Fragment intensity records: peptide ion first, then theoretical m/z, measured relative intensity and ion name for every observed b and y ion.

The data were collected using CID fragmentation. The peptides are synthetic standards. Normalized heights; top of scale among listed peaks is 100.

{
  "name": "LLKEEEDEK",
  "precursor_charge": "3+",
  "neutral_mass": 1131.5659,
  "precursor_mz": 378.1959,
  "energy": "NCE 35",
  "ms2": [[778.310,3,"y6+"],[613.356,2,"b5+"],[520.225,3,"y4+"],[510.248,100,"y8++"],[493.737,16,"b8++"],[484.313,1,"b4+"],[453.706,99,"y7++"],[429.216,52,"b7++"],[391.182,3,"y3+"],[389.659,2,"y6++"],[371.703,50,"b6++"],[355.270,4,"b3+"],[325.137,3,"y5++"],[307.181,3,"b5++"],[276.155,31,"y2+"],[242.660,2,"b4++"],[227.175,17,"b2+"],[147.113,4,"y1+"]]
}

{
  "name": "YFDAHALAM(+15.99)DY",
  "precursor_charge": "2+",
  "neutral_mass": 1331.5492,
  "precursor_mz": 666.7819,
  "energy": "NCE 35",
  "ms2": [[1169.493,2,"y10+"],[1151.483,11,"b10+"],[1036.456,43,"b9+"],[1022.425,24,"y9+"],[907.398,7,"y8+"],[889.420,39,"b8+"],[836.361,4,"y7+"],[818.383,59,"b7+"],[705.299,8,"b6+"],[699.302,4,"y6+"],[634.262,6,"b5+"],[628.265,5,"y5+"],[585.250,4,"y10++"],[576.245,100,"b10++"],[518.732,15,"b9++"],[515.181,38,"y4+"],[497.203,3,"b4+"],[445.214,4,"b8++"],[444.144,25,"y3+"],[426.166,11,"b3+"],[311.139,9,"b2+"],[297.108,25,"y2+"]]
}

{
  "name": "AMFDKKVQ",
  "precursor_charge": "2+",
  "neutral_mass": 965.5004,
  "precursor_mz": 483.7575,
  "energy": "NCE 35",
  "ms2": [[820.439,20,"b7+"],[764.430,40,"y6+"],[617.362,20,"y5+"],[502.335,20,"y4+"],[448.239,30,"y7++"],[382.719,100,"y6++"],[374.240,10,"y3+"],[203.085,10,"b2+"]]
}

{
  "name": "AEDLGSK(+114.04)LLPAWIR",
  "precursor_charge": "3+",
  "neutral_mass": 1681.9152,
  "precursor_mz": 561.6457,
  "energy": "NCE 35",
  "ms2": [[1041.557,13,"b9+"],[928.473,8,"b8+"],[755.456,4,"y6+"],[741.925,15,"y12++"],[684.411,3,"y11++"],[642.372,100,"y5+"],[627.870,9,"y10++"],[605.327,2,"b11++"],[599.359,2,"y9++"],[573.251,9,"b6+"],[545.319,7,"y4+"],[521.282,48,"b9++"],[486.219,4,"b5+"],[474.282,8,"y3+"],[464.740,5,"b8++"],[429.198,7,"b4+"],[378.232,7,"y6++"],[321.690,47,"y5++"],[316.114,5,"b3+"],[201.087,2,"b2+"]]
}

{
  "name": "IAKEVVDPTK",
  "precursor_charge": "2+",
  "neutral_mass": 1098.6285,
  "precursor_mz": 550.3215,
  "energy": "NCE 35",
  "ms2": [[986.552,3,"y9+"],[953.530,6,"b9+"],[915.515,14,"y8+"],[787.420,49,"y7+"],[755.430,92,"b7+"],[658.377,32,"y6+"],[640.403,13,"b6+"],[559.309,12,"y5+"],[541.334,27,"b5+"],[493.779,30,"y9++"],[477.269,2,"b9++"],[460.240,15,"y4+"],[458.261,56,"y8++"],[442.266,18,"b4+"],[345.213,100,"y3+"],[313.223,5,"b3+"],[248.160,4,"y2+"],[185.128,2,"b2+"]]
}

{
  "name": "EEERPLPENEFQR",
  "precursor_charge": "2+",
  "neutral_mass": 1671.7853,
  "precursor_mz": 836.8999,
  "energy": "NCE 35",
  "ms2": [[1498.681,9,"b12+"],[1370.622,3,"b11+"],[1223.554,17,"b10+"],[1129.564,57,"y9+"],[1094.511,3,"b9+"],[1032.511,2,"y8+"],[980.468,17,"b8+"],[919.427,28,"y7+"],[851.426,2,"b7+"],[822.374,2,"y6+"],[772.379,28,"y12++"],[754.373,12,"b6+"],[749.844,1,"b12++"],[707.857,100,"y11++"],[693.331,23,"y5+"],[643.336,37,"y10++"],[641.289,1,"b5+"],[579.289,2,"y4+"],[544.236,13,"b4+"],[516.759,2,"y8++"],[460.217,2,"y7++"],[450.246,13,"y3+"],[303.178,1,"y2+"]]
}

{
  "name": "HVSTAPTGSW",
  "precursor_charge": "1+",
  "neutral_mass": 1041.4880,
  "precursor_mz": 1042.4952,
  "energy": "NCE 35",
  "ms2": [[905.436,7,"y9+"],[838.405,43,"b9+"],[806.368,31,"y8+"],[751.373,13,"b8+"],[719.336,5,"y7+"],[694.352,6,"b7+"],[618.288,30,"y6+"],[593.304,2,"b6+"],[547.251,100,"y5+"],[496.251,49,"b5+"],[450.198,6,"y4+"],[425.214,2,"b4+"],[349.151,1,"y3+"]]
}

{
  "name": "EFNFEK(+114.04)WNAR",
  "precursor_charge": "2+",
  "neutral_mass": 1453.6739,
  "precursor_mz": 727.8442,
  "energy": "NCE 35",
  "ms2": [[1280.569,6,"b9+"],[1209.532,4,"b8+"],[1178.570,10,"y8+"],[1095.489,8,"b7+"],[1064.527,28,"y7+"],[917.459,53,"y6+"],[909.410,17,"b6+"],[788.416,62,"y5+"],[667.272,9,"b5+"],[663.323,15,"y9++"],[640.788,2,"b9++"],[605.270,2,"b8++"],[589.789,56,"y8++"],[548.248,1,"b7++"],[546.278,100,"y4+"],[538.230,6,"b4+"],[532.767,23,"y7++"],[459.233,2,"y6++"],[391.161,11,"b3+"],[360.199,37,"y3+"],[277.118,6,"b2+"],[246.156,11,"y2+"]]
}

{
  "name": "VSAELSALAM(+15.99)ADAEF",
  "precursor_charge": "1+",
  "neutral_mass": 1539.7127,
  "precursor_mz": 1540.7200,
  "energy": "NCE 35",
  "ms2": [[1375.641,100,"b14+"],[1354.620,4,"y13+"],[1283.582,3,"y12+"],[1246.598,30,"b13+"],[1175.561,22,"b12+"],[1154.540,5,"y11+"],[1060.534,18,"b11+"],[1041.456,4,"y10+"],[989.497,17,"b10+"],[954.424,4,"y9+"],[883.387,4,"y8+"],[842.462,9,"b9+"],[771.425,8,"b8+"],[770.303,10,"y7+"],[699.265,2,"y6+"],[658.341,6,"b7+"],[500.271,2,"b5+"]]
}